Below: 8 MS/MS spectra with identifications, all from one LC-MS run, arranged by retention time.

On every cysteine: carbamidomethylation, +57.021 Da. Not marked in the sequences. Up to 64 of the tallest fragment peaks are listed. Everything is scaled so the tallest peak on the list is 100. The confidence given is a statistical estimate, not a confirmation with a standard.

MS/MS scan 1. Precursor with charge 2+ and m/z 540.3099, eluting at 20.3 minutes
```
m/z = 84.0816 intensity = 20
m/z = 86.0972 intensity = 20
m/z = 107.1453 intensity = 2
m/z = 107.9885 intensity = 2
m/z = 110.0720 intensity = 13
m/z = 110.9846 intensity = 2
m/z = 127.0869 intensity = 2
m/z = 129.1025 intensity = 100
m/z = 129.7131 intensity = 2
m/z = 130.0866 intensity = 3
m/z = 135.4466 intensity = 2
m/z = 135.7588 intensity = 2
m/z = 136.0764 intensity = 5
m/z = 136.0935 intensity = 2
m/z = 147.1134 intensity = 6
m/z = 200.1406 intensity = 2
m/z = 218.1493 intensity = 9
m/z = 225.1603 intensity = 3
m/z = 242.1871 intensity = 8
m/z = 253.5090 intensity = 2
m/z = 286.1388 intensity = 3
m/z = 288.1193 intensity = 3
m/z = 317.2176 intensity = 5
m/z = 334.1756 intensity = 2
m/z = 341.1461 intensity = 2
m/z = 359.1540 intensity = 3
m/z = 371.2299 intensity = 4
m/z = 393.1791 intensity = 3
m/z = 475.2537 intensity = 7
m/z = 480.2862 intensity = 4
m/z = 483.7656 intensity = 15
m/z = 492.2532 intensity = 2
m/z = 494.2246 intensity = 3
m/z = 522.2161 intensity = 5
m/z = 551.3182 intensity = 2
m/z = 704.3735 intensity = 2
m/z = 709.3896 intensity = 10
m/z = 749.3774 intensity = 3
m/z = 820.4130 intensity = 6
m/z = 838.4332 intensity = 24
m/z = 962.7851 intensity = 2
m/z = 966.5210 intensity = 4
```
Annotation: [(147.1134, "y(1) +K"), (218.1493, "y(2) +A"), (317.2176, "y(3) +V"), (480.2862, "y(4) +Y"), (551.3182, "y(5) +A"), (709.3896, "y(7) +SA"), (838.4332, "y(8) +E"), (966.5210, "y(9) +K"), (483.7656, "y(9) 2+"), (242.1871, "b(2) +IK"), (371.2299, "b(3) +E"), (129.1025, "y(1)-H2O"), (130.0866, "y(1)-NH3"), (200.1406, "y(2)-H2O"), (820.4130, "y(8)-H2O"), (475.2537, "y(9)-NH3 2+"), (225.1603, "b(2)-NH3"), (288.1193, "internal-ESA"), (334.1756, "internal-AYV"), (359.1540, "internal-ESAA"), (393.1791, "internal-SAAY"), (84.0816, "Imm-K-NH3"), (86.0972, "Imm-L/I"), (136.0764, "Imm-Y")]
Sequence: IKESAAYVAK (confident)
Order not shown by the fragments: S4-A5

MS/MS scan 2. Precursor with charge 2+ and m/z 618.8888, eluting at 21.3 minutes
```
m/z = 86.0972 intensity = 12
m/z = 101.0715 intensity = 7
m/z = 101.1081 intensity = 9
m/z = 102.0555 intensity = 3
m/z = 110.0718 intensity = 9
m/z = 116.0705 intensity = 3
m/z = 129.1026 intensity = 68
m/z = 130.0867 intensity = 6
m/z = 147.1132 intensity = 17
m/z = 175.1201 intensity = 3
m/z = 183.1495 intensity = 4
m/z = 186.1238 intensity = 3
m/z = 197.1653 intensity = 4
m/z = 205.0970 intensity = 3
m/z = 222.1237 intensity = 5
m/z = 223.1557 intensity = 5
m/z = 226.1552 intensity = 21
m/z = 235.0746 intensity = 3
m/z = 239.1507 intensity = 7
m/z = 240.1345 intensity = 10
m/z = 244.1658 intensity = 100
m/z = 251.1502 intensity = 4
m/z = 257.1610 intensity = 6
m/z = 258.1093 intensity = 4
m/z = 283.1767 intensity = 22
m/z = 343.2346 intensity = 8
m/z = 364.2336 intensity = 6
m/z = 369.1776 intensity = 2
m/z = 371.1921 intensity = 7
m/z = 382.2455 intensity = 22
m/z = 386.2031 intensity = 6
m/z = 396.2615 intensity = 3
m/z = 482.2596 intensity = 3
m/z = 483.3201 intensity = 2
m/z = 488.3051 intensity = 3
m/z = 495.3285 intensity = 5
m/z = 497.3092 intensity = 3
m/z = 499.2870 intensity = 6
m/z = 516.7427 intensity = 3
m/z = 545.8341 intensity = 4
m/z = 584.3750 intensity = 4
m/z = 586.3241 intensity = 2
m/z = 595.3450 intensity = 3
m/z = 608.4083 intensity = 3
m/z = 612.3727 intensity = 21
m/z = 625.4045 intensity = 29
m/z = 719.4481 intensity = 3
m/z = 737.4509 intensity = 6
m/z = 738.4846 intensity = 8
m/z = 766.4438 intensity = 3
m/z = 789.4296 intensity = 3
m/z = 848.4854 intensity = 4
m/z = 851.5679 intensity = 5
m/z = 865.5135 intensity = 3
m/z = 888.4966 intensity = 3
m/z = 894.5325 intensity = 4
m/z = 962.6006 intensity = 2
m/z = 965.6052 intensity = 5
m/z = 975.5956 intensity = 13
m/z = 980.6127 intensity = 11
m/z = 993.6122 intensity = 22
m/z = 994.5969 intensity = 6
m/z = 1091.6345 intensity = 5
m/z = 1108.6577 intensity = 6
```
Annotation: [(147.1132, "y(1) +K"), (244.1658, "y(2) +P"), (343.2346, "y(3) +V"), (625.4045, "y(6) +PGK"), (738.4846, "y(7) +L"), (851.5679, "y(8) +L"), (980.6127, "y(9) +E"), (1108.6577, "y(10) +Q"), (257.1610, "b(2) +KQ"), (386.2031, "b(3) +E"), (499.2870, "b(4) +L"), (612.3727, "b(5) +L"), (766.4438, "b(7) +PG"), (894.5325, "b(8) +K"), (993.6122, "b(9) +V"), (497.3092, "b(9) 2+"), (545.8341, "b(10) 2+ +P"), (129.1026, "y(1)-H2O"), (130.0867, "y(1)-NH3"), (226.1552, "y(2)-H2O"), (962.6006, "y(9)-H2O"), (1091.6345, "y(10)-NH3"), (239.1507, "b(2)-H2O"), (240.1345, "b(2)-NH3"), (369.1776, "b(3)-NH3"), (482.2596, "b(4)-NH3"), (595.3450, "b(5)-NH3"), (975.5956, "b(9)-H2O"), (488.3051, "b(9)-H2O 2+"), (101.1081, "a(1)"), (584.3750, "a(5)"), (186.1238, "internal-GK"), (258.1093, "internal-QE"), (283.1767, "internal-PGK"), (371.1921, "internal-QEL"), (382.2455, "internal-PGKV"), (396.2615, "internal-LPGK"), (86.0972, "Imm-L/I"), (101.0715, "Imm-Q"), (102.0555, "Imm-E")]
Sequence: KQELLPGKVPK (confident)
Order not shown by the fragments: P6-G7

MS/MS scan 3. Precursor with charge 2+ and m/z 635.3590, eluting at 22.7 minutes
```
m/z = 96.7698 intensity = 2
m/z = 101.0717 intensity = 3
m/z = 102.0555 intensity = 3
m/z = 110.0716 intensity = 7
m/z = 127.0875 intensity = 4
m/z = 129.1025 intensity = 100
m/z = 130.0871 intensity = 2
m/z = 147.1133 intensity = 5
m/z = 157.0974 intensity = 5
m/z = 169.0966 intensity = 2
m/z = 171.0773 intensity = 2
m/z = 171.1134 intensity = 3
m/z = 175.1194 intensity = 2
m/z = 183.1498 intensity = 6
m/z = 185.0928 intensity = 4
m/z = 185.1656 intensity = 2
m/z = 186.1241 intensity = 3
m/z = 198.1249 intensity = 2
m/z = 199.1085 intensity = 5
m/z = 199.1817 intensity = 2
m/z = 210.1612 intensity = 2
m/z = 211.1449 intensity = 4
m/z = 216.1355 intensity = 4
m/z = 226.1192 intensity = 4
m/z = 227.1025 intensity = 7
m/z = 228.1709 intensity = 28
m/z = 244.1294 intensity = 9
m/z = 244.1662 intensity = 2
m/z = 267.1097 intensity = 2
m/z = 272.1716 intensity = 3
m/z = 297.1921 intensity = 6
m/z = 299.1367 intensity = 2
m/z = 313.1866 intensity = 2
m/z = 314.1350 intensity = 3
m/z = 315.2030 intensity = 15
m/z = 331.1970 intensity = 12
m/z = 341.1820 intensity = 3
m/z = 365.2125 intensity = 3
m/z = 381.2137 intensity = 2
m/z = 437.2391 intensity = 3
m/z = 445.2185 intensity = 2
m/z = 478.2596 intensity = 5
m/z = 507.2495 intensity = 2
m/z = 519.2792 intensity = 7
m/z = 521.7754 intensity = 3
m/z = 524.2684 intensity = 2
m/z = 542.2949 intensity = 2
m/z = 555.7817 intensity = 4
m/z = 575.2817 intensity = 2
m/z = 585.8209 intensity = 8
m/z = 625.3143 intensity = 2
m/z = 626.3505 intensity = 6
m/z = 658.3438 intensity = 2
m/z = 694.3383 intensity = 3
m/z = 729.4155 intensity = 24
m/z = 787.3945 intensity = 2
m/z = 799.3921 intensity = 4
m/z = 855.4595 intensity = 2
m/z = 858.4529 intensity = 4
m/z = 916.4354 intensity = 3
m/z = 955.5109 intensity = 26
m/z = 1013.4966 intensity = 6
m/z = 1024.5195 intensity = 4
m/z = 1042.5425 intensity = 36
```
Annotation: [(147.1133, "y(1) +K"), (331.1970, "y(3) +PS"), (519.2792, "y(5) +ST"), (729.4155, "y(7) +PI"), (365.2125, "y(7) 2+"), (858.4529, "y(8) +E"), (955.5109, "y(9) +P"), (478.2596, "y(9) 2+"), (1042.5425, "y(10) +S"), (521.7754, "y(10) 2+"), (585.8209, "y(11) 2+ +K"), (228.1709, "b(2) +VK"), (315.2030, "b(3) +S"), (129.1025, "y(1)-H2O"), (130.0871, "y(1)-NH3"), (216.1355, "y(2)-H2O"), (313.1866, "y(3)-H2O"), (210.1612, "b(2)-H2O"), (211.1449, "b(2)-NH3"), (297.1921, "b(3)-H2O"), (524.2684, "b(5)-NH3"), (626.3505, "p-H2O 2+"), (157.0974, "internal-SP-CO"), (171.1134, "internal-TP-CO"), (185.0928, "internal-SP"), (199.1085, "internal-TP"), (227.1025, "internal-PE"), (314.1350, "internal-SPE"), (437.2391, "internal-PEPI"), (102.0555, "Imm-E")]
Sequence: VKSPEPISTPSK (confident)
Order not shown by the fragments: P6-I7, S8-T9, P10-S11

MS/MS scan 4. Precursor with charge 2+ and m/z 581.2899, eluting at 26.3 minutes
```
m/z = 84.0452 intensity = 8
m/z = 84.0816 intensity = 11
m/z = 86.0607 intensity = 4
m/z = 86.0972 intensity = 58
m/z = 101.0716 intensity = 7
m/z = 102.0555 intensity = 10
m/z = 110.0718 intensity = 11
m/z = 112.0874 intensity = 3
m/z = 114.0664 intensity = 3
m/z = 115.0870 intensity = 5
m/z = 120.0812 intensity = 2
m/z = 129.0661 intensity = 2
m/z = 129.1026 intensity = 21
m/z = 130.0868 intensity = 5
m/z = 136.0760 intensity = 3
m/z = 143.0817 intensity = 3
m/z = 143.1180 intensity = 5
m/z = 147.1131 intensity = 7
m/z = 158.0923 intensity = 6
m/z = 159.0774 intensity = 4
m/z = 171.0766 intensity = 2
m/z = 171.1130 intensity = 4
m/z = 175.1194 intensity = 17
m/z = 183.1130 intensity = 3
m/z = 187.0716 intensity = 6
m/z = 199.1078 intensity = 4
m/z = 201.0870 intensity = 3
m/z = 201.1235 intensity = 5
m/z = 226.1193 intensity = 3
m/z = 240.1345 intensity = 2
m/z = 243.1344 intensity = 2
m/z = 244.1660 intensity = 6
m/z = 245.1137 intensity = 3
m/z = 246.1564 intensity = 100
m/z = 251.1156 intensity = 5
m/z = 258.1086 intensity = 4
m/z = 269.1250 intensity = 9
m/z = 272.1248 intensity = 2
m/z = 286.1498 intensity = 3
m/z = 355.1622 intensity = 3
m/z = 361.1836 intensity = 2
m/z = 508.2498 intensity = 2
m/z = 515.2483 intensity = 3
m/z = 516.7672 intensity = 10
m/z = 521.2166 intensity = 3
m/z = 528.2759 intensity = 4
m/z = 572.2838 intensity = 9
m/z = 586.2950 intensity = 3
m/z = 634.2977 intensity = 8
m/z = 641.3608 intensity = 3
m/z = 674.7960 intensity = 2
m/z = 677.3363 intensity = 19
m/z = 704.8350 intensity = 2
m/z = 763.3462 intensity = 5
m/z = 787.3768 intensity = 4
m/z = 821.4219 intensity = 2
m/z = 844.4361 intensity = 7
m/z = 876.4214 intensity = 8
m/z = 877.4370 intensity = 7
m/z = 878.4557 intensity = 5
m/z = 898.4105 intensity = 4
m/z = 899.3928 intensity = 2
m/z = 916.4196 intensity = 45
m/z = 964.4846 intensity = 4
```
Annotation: [(175.1194, "y(1) +R"), (246.1564, "y(2) +A"), (361.1836, "y(3) +D"), (521.2166, "y(4) +C"), (634.2977, "y(5) +L"), (763.3462, "y(6) +E"), (876.4214, "y(7) +L"), (516.7672, "y(8) 2+ +R"), (286.1498, "b(2) +ER"), (528.2759, "b(4) +LE"), (641.3608, "b(5) +L"), (916.4196, "b(7) +CD"), (158.0923, "y(1)-NH3"), (508.2498, "y(8)-NH3 2+"), (269.1250, "b(2)-NH3"), (898.4105, "b(7)-H2O"), (899.3928, "b(7)-NH3"), (102.0555, "a(1)"), (572.2838, "p-H2O 2+"), (159.0774, "internal-DA-CO"), (187.0716, "internal-DA"), (243.1344, "internal-LE"), (84.0452, "Imm-E-H2O"), (86.0972, "Imm-L/I"), (112.0874, "Imm-R-NH3")]
Sequence: ERLELCDAR (confident)
Order not shown by the fragments: none

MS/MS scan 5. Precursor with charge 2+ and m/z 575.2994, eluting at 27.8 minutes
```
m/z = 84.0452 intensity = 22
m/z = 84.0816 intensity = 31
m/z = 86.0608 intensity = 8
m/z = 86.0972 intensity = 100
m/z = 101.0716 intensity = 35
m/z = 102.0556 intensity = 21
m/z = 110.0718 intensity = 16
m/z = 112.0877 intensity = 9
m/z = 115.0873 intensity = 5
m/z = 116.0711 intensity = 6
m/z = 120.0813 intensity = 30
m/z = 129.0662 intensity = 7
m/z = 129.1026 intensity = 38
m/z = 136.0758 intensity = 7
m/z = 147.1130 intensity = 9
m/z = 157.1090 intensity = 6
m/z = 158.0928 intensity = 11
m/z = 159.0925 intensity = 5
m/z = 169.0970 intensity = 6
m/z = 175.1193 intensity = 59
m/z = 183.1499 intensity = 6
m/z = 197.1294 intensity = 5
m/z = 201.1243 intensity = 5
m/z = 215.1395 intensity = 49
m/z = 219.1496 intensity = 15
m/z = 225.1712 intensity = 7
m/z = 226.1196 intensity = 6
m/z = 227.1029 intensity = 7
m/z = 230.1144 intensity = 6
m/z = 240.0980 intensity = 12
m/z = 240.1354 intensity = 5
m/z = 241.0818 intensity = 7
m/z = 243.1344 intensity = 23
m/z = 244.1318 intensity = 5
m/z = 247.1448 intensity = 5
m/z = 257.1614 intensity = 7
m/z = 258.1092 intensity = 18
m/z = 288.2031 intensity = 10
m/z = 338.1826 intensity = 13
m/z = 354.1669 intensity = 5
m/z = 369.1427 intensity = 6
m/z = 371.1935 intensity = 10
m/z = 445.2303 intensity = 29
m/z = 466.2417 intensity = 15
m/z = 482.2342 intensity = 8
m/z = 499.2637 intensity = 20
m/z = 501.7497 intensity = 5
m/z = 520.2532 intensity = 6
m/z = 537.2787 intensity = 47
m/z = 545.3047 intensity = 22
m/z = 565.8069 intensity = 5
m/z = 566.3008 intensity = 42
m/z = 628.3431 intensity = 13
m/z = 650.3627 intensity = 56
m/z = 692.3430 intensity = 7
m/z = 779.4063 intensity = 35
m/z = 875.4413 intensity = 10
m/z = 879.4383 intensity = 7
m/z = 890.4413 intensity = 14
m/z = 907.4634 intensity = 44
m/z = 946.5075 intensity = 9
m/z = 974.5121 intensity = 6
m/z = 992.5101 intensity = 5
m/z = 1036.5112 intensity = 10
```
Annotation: [(175.1193, "y(1) +R"), (338.1826, "y(2) +Y"), (466.2417, "y(3) +Q"), (537.2787, "y(4) +A"), (650.3627, "y(5) +I"), (779.4063, "y(6) +E"), (907.4634, "y(7) +Q"), (1036.5112, "y(8) +E"), (243.1344, "b(2) +LE"), (371.1935, "b(3) +Q"), (157.1090, "y(1)-H2O"), (158.0928, "y(1)-NH3"), (520.2532, "y(4)-NH3"), (890.4413, "y(7)-NH3"), (445.2303, "y(7)-H2O 2+"), (354.1669, "b(3)-NH3"), (215.1395, "a(2)"), (230.1144, "internal-EQ-CO"), (240.0980, "internal-EQ-H2O"), (258.1092, "internal-EQ"), (84.0452, "Imm-E-H2O"), (86.0972, "Imm-L/I"), (101.0716, "Imm-Q"), (102.0556, "Imm-E"), (112.0877, "Imm-R-NH3"), (136.0758, "Imm-Y")]
Sequence: LEQEIAQYR (confident)
Order not shown by the fragments: none
Probably co-isolated: RLNDFASAVR (2+, m/z 574.81): b(4) 499.2637, b(8) 875.4413, y(8) 879.4383, b(9) 974.5121

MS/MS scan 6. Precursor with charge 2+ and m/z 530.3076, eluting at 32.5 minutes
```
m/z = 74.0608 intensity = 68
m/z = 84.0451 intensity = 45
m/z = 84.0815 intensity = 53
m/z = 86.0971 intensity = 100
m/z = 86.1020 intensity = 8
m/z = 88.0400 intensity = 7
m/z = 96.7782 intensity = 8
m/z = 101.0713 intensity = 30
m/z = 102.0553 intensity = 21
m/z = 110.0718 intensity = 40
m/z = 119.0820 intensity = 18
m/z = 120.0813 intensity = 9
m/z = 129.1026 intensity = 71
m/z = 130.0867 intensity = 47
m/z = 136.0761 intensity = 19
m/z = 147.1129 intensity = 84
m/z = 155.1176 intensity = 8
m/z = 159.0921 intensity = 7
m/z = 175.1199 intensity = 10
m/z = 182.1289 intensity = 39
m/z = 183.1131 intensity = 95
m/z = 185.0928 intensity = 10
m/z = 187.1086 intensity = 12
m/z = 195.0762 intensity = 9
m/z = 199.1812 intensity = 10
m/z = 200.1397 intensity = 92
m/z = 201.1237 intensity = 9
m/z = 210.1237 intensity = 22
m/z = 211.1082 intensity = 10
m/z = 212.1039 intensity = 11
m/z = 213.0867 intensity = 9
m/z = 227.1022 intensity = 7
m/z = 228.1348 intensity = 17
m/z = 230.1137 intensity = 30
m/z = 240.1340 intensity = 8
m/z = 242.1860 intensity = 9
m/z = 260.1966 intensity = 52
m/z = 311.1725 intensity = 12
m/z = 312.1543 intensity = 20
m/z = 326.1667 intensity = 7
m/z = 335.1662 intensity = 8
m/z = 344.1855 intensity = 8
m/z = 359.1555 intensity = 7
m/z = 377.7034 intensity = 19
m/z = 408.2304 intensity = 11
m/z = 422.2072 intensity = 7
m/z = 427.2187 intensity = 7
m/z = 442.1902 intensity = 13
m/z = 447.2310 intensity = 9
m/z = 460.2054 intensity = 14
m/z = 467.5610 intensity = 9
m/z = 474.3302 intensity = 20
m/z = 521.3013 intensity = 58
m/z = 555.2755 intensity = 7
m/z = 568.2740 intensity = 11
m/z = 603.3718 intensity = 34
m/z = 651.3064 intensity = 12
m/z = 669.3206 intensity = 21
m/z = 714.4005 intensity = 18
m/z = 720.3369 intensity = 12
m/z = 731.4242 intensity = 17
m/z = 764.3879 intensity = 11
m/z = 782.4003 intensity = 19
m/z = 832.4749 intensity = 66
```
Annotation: [(147.1129, "y(1) +K"), (260.1966, "y(2) +L"), (474.3302, "y(4) +TI"), (603.3718, "y(5) +E"), (731.4242, "y(6) +Q"), (832.4749, "y(7) +T"), (228.1348, "b(2) +QV"), (129.1026, "y(1)-H2O"), (130.0867, "y(1)-NH3"), (242.1860, "y(2)-H2O"), (714.4005, "y(6)-NH3"), (408.2304, "y(7)-NH3 2+"), (210.1237, "b(2)-H2O"), (211.1082, "b(2)-NH3"), (311.1725, "b(3)-H2O"), (312.1543, "b(3)-NH3"), (568.2740, "b(5)-H2O"), (669.3206, "b(6)-H2O"), (782.4003, "b(7)-H2O"), (101.0713, "a(1)"), (200.1397, "a(2)"), (521.3013, "p-H2O 2+"), (183.1131, "internal-VT-H2O"), (201.1237, "internal-VT"), (212.1039, "internal-TQ-H2O"), (230.1137, "internal-TQ"), (359.1555, "internal-TQE"), (460.2054, "internal-TQET"), (74.0608, "Imm-T"), (84.0451, "Imm-E-H2O"), (84.0815, "Imm-K-NH3"), (86.0971, "Imm-L/I"), (102.0553, "Imm-E")]
Sequence: QVTQETILK (confident)
Organism: Ovis aries
Order not shown by the fragments: Q1-V2, T6-I7

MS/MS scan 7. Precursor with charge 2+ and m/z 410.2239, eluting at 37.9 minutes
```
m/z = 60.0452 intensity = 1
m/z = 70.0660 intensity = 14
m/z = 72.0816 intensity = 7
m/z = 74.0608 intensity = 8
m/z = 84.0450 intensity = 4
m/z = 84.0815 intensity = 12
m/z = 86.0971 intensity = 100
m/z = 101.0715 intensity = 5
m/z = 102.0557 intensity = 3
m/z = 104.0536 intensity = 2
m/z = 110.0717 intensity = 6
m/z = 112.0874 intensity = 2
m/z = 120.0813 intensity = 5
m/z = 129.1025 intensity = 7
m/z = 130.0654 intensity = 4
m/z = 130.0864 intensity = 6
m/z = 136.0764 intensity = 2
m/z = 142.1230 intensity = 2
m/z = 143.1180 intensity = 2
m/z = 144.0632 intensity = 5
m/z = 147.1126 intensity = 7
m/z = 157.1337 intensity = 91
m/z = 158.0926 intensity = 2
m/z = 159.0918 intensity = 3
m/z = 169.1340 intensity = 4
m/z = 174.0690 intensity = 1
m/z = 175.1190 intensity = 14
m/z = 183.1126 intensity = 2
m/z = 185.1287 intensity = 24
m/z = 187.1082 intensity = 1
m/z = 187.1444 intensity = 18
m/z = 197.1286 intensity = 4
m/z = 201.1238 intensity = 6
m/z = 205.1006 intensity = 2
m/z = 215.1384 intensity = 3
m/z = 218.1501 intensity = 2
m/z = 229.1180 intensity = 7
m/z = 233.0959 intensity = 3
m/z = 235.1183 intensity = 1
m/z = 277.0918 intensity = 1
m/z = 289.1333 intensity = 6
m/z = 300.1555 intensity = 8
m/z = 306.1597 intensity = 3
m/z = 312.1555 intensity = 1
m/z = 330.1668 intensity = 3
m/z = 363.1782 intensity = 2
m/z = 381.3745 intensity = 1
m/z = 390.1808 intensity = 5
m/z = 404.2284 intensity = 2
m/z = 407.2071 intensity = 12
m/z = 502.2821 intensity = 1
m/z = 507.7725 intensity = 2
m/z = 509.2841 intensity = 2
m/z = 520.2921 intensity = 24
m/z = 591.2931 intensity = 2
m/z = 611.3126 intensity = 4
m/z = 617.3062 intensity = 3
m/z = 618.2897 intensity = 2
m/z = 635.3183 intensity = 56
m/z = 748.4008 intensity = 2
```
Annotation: [(175.1190, "y(1) +R"), (306.1597, "y(2) +M"), (407.2071, "y(3) +T"), (520.2921, "y(4) +L"), (635.3183, "y(5) +D"), (748.4008, "y(6) +L"), (185.1287, "b(2) +AL"), (300.1555, "b(3) +D"), (158.0926, "y(1)-NH3"), (289.1333, "y(2)-NH3"), (390.1808, "y(3)-NH3"), (502.2821, "y(4)-H2O"), (617.3062, "y(5)-H2O"), (618.2897, "y(5)-NH3"), (157.1337, "a(2)"), (187.1444, "internal-LT-CO"), (197.1286, "internal-LT-H2O"), (201.1238, "internal-LD-CO"), (205.1006, "internal-TM-CO"), (215.1384, "internal-LT"), (229.1180, "internal-LD"), (233.0959, "internal-TM"), (312.1555, "internal-DLT-H2O"), (330.1668, "internal-DLT"), (74.0608, "Imm-T"), (86.0971, "Imm-L/I"), (104.0536, "Imm-M"), (112.0874, "Imm-R-NH3")]
Sequence: ALDLTMR (fairly confident)
Order not shown by the fragments: none

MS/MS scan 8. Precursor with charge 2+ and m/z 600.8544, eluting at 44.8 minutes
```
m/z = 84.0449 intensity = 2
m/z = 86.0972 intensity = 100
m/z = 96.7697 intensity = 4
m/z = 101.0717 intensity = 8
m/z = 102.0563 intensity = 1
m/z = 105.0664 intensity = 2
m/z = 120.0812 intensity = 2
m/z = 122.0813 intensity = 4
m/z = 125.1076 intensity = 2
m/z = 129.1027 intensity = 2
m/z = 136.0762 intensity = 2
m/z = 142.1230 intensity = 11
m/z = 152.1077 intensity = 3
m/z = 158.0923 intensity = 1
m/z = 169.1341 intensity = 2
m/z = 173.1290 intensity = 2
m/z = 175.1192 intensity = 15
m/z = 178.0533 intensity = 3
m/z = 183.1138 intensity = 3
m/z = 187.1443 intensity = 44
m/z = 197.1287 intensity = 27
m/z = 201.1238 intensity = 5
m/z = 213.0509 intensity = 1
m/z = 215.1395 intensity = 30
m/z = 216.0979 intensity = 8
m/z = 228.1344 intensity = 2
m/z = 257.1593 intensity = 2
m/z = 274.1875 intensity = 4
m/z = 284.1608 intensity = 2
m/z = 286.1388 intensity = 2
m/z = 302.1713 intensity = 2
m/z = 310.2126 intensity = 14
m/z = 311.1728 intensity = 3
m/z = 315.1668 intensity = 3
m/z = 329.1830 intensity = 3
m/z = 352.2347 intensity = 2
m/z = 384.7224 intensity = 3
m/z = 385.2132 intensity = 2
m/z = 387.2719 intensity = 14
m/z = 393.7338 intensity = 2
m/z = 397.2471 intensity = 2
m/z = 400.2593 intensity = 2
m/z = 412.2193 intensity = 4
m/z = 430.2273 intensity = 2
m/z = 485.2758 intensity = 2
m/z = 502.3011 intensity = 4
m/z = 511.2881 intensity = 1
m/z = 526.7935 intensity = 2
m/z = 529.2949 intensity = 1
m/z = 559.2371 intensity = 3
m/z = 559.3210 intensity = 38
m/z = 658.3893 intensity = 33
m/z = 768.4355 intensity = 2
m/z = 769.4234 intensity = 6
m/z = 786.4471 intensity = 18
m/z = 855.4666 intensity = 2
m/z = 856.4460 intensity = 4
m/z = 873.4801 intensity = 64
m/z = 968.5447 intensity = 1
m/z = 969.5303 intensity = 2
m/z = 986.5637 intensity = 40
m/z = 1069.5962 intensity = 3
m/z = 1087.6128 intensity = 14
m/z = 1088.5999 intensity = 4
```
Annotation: [(175.1192, "y(1) +R"), (274.1875, "y(2) +V"), (387.2719, "y(3) +I"), (502.3011, "y(4) +D"), (559.3210, "y(5) +G"), (658.3893, "y(6) +V"), (786.4471, "y(7) +Q"), (873.4801, "y(8) +S"), (986.5637, "y(9) +L"), (1087.6128, "y(10) +T"), (215.1395, "b(2) +IT"), (158.0923, "y(1)-NH3"), (257.1593, "y(2)-NH3"), (485.2758, "y(4)-NH3"), (768.4355, "y(7)-H2O"), (769.4234, "y(7)-NH3"), (384.7224, "y(7)-H2O 2+"), (385.2132, "y(7)-NH3 2+"), (855.4666, "y(8)-H2O"), (856.4460, "y(8)-NH3"), (968.5447, "y(9)-H2O"), (969.5303, "y(9)-NH3"), (1069.5962, "y(10)-H2O"), (197.1287, "b(2)-H2O"), (310.2126, "b(3)-H2O"), (397.2471, "b(4)-H2O"), (187.1443, "a(2)"), (173.1290, "internal-LS-CO"), (183.1138, "internal-LS-H2O"), (201.1238, "internal-LS"), (216.0979, "internal-SQ"), (228.1344, "internal-QV"), (284.1608, "internal-TLS-H2O"), (286.1388, "internal-GDI"), (302.1713, "internal-TLS"), (311.1728, "internal-LSQ-H2O"), (315.1668, "internal-SQV"), (329.1830, "internal-LSQ"), (430.2273, "internal-TLSQ"), (84.0449, "Imm-Q-NH3"), (86.0972, "Imm-L/I"), (101.0717, "Imm-Q")]
Sequence: ITLSQVGDIVR (fairly confident)
Order not shown by the fragments: none

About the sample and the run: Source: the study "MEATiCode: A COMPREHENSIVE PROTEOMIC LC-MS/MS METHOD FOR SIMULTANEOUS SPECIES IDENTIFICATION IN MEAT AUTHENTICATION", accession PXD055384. The study develops a proteomic LC-MS/MS workflow and a database of species-specific peptides to identify beef, pork, chicken, lamb and other species in raw, processed and cooked meat products for fraud detection. Only one run, a meat mixture, is in this dataset. Oven-cooked meat, solvent rinses, ammonium bicarbonate extraction, SDC in-solution trypsin digestion with DTT/IAA, ZipTip C18 desalting; nano-UHPLC C18 35-min gradient, Q Exactive Plus positive mode Top10 DDA. The sample: extract: ammonium bicarbonate protein extract, tryptic digest. Proteolytic enzyme: trypsin. Fragmentation was done with HCD.